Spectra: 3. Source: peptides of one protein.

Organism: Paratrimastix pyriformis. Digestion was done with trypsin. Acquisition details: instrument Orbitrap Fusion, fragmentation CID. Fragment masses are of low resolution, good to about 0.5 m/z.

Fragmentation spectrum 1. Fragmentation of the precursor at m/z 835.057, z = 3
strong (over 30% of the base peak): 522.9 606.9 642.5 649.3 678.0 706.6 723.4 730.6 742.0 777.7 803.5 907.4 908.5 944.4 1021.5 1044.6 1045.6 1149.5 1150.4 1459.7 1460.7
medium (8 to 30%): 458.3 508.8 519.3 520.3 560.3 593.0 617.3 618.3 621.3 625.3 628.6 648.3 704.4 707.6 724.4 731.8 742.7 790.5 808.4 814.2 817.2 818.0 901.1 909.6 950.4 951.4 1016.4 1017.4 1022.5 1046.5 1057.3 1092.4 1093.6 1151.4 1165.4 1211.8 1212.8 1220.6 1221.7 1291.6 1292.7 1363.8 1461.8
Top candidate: [TMT6plex]-GEC[Carbamidomethyl]FIAHPAAAGAADMSPESER, high, 99%
Peak annotations:
| m/z | ion |
|---|---|
| 520.3 | y4 |
| 522.9 | b7++ |
| 606.9 | b9++ |
| 617.3 | y5 |
| 618.3 | y5 13C |
| 642.5 | b10++ |
| 678.0 | b11++ |
| 704.4 | y6 |
| 706.6 | b12++ |
| 723.4 | b4 |
| 724.4 | b4 13C |
| 730.6 | y15++ |
| 742.0 | b13++ |
| 777.7 | b14++ |
| 808.4 | a5 |
| 907.4 | b6 |
| 908.5 | b6 13C |
| 944.4 | b17++ |
| 950.4 | y8 |
| 951.4 | y8 13C |
| 1021.5 | y9 |
| 1022.5 | y9 13C |
| 1044.6 | y20++ or b7 |
| 1057.3 | b19++ |
| 1092.4 | y10 |
| 1149.5 | y11 |
| 1150.4 | y11 13C |
| 1220.6 | y12 |
| 1221.7 | y12 13C |
| 1291.6 | y13 |
| 1459.7 | y15 |

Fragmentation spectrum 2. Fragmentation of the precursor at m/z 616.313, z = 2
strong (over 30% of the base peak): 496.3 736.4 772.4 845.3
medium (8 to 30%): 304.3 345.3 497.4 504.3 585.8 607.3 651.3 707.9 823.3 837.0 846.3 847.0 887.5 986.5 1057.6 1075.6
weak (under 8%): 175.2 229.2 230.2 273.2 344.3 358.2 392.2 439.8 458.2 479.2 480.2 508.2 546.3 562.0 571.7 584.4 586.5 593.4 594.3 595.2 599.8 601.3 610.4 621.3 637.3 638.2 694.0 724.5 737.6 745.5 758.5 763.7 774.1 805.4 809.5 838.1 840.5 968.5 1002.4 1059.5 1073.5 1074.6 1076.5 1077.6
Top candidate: [TMT6plex]-DYLDSYAR, high, 99%
Peak annotations:
| m/z | ion |
|---|---|
| 175.2 | y1 |
| 229.2 | y2-NH3 |
| 345.3 | b1 |
| 392.2 | y3-NH3 |
| 479.2 | y4-NH3 |
| 496.3 | y4 |
| 497.4 | y4 13C |
| 508.2 | b2 |
| 594.3 | y5-NH3 |
| 607.3 | p-H2O++ |
| 621.3 | b3 |
| 736.4 | b4 |
| 737.6 | b4 13C |
| 805.4 | b5-H2O |
| 823.3 | b5 |
| 887.5 | y7 |
| 968.5 | b6-H2O |
| 986.5 | b6 |
| 1057.6 | b7 |

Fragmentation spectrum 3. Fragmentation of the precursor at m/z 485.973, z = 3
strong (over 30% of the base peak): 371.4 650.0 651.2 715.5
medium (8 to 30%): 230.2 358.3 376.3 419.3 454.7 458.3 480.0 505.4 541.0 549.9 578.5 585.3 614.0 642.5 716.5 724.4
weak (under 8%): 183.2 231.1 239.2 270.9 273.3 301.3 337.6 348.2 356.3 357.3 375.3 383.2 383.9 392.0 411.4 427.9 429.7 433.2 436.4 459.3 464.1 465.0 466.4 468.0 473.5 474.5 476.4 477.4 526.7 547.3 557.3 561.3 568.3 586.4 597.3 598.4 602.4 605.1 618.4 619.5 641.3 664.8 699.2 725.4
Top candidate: [TMT6plex]-AGQVRPIEK[TMT6plex], high, 99%
Peak annotations:
| m/z | ion |
|---|---|
| 301.3 | b1 |
| 358.3 | b2 or y4++ |
| 371.4 | b5++ |
| 376.3 | y1 |
| 436.4 | y5++ |
| 458.3 | a3 |
| 476.4 | b7++ |
| 480.0 | p-H2O+++ |
| 505.4 | y2 |
| 541.0 | b8++ or y7-H2O++ |
| 549.9 | y7++ |
| 578.5 | y8++ |
| 585.3 | b4 |
| 586.4 | b4 13C |
| 618.4 | y3 |
| 619.5 | y3 13C |
| 715.5 | y4 |
| 716.5 | y4 13C |
| 724.4 | b5-NH3 |
| 725.4 | b5-NH3 13C |

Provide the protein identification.
Uncharacterized protein (PAPYR_671, A0ABQ8UVR6).

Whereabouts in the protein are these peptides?
DYLDSYAR (158-165), GECFIAHPAAAGAADMSPESER (288-309), AGQVRPIEK (342-350).

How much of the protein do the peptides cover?
Residues covered: 39; residues in the protein: 353; coverage: 11%.